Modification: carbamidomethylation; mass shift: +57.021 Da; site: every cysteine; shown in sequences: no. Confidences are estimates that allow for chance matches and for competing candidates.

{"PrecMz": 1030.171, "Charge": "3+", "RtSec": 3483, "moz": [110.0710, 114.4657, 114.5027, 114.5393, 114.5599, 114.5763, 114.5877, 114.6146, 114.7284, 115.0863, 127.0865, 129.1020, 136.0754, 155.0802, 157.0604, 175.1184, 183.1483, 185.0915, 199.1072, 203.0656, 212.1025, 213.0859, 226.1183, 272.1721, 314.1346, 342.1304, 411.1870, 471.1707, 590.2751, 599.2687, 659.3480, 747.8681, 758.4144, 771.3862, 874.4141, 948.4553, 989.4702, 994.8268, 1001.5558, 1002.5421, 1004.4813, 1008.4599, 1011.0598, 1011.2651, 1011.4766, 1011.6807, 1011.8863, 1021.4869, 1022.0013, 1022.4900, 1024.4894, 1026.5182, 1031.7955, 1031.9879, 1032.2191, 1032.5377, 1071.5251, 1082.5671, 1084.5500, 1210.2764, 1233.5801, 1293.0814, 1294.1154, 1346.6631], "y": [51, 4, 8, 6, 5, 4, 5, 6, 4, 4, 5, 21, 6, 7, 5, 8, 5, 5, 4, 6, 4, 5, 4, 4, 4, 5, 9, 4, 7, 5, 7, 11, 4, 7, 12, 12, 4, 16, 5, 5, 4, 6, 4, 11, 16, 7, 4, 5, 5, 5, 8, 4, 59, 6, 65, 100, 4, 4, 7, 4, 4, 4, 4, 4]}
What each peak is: y1+ +R at 175.1184; y8+ at 948.4553; y11+ +DAV at 1233.5801; y12+ +L at 1346.6631; b6+ at 771.3862; b9+ +PTL at 1082.5671; H immonium at 110.0710
Proposed sequence: RNSQWVPTLPNSSHHLDAVPCSTTINR picked at isotope +1, 0.30 or RNSQWVPTLPN[+0.9840]SSHHLDAVPCSTTINR, 0.25

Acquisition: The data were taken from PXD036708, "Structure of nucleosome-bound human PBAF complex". Sample origin: Homo sapiens. Conditions of this sample: strain: Expi293F; material: purified recombinant PBAF complex bound to acetylated nucleosome; treatment: DSS cross-linking with ADP-BeF3. enzyme=trypsin. Precursors were fragmented using HCD; instrument: Q Exactive.